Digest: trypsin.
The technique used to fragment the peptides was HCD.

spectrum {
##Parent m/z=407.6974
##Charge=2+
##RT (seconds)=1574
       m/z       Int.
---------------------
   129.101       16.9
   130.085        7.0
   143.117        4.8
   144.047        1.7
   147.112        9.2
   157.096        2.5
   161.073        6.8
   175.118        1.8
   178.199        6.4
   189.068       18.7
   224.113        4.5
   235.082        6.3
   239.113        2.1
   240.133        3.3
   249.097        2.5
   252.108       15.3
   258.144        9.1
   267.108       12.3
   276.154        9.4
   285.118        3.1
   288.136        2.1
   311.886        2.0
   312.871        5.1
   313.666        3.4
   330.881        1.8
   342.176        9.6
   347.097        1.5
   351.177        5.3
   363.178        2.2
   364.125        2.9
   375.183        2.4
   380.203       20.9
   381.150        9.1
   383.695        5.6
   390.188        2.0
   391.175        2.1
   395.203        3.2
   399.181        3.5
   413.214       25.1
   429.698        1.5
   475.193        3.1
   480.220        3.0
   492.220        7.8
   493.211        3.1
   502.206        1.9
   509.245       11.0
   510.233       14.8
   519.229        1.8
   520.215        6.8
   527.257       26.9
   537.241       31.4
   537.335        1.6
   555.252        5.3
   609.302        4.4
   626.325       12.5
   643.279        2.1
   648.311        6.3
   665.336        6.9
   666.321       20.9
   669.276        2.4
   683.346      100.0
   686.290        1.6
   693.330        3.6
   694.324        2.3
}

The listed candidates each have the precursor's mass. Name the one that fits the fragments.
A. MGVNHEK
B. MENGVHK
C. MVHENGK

MGVNHEK, candidate A. Series b and y, matched ions: 10 for A, 3 for B and 4 for C.

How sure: 0.99
Assigned peaks:
129.101,y1-18
130.085,y1-17
147.112,y1
157.096,internal GV
161.073,a2
189.068,b2
224.113,internal NH-28
239.113,internal HE-28
249.097,internal HE-18
252.108,internal NH
258.144,y2-18
267.108,internal HE
276.154,y2
288.136,b3
313.666,y5^2
342.176,y6^2
351.177,internal VNH
381.150,internal NHE
395.203,y3-18
399.181,precursor-17^2
413.214,y3
480.220,internal VNHE
509.245,y4-18
510.233,y4-17
527.257,y4
609.302,y5-17
626.325,y5
665.336,y6-18
666.321,y6-17
683.346,y6